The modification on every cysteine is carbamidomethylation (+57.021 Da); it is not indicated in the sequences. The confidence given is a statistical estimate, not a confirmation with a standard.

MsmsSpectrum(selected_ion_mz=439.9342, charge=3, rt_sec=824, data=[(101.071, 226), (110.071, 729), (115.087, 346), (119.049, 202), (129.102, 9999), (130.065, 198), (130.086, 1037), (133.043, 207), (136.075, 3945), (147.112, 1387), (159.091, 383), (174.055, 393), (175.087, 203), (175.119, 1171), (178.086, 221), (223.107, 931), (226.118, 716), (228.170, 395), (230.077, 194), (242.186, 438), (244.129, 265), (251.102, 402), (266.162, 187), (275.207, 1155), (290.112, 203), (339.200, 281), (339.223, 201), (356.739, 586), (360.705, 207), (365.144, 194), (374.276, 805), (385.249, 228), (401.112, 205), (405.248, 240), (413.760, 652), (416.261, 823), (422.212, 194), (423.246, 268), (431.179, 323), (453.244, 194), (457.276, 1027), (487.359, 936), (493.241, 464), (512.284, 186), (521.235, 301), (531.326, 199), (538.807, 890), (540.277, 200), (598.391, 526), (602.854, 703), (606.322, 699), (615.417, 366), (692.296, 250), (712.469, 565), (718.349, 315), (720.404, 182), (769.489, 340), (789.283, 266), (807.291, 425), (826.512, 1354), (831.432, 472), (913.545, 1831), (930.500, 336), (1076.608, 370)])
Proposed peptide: IKYSGGPQIVKK (confidence 99%)
Mods: none
Molecular formula: C61H104N16O16
Calculated mass: 1316.7816 Da
Error: -0.6 ppm
Intensity explained: 76%
Bonds covered: 11 of 11
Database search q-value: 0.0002
Precursor neutral mass: 1316.781 Da
Peaks accounted for:
immonium Q: 101.071
y1-H2O: 129.102
y1-NH3: 130.086
immonium Y: 136.075
y1: 147.112
int. YS-CO: 223.107
int. PQ: 226.118
int. VK: 228.170
b2: 242.186
int. YS: 251.102
y2: 275.207
int. PQI: 339.200
y6++: 356.739
int. YSGG: 365.144
y3: 374.276
y7++: 385.249
b3: 405.248
y8++: 413.760
y9++: 457.276
y4: 487.359
y10++: 538.807
y5-NH3: 598.391
y11++: 602.854
b6: 606.322
y5: 615.417
y6: 712.469
y7: 769.489
y8: 826.512
b8: 831.432
y9: 913.545
y10: 1076.608

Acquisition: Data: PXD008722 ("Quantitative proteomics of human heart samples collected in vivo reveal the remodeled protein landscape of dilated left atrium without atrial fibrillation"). The sample derives from Homo sapiens. The sample: material: right atrium biopsy; clinical group: mitral valve regurgitation; fraction: 11. Digestion: trypsin. Measured on Q Exactive (HCD).